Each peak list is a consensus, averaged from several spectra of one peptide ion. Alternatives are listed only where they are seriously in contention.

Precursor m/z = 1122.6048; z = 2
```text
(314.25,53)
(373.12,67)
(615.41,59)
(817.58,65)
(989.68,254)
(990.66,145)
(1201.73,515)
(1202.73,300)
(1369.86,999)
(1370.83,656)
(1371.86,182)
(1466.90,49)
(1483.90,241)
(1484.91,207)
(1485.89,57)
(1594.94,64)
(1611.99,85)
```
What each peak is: 817.58 y7, 989.68 y9 +AT, 1201.73 y11 +PD, 1369.86 y13 +PA, 1483.90 y14 +N, 1611.99 y15 +Q, 314.25 b3 +LSI, 1466.90 y14-NH3, 1594.94 y15-NH3, 615.41 b6-H2O, 990.66 y9 13C, 1202.73 y11 13C, 1370.83 y13 13C, 1484.91 y14 13C
Peptide call: LSIATFQNPAPDATVYPLAVR - 90%
PTMs: none | Formula: C103H162N26O30 | Theoretical neutral mass: 2243.1950 Da | Bonds covered: 7 of 20 | Order taken from the database: L1-I3, A4-F6, P9-A10, P11-D12, A13-T14, V15-R21

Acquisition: Species sampled: Zea mays. The method of fragmentation was HCD. MS2 resolution: low (0.5 m/z tolerance).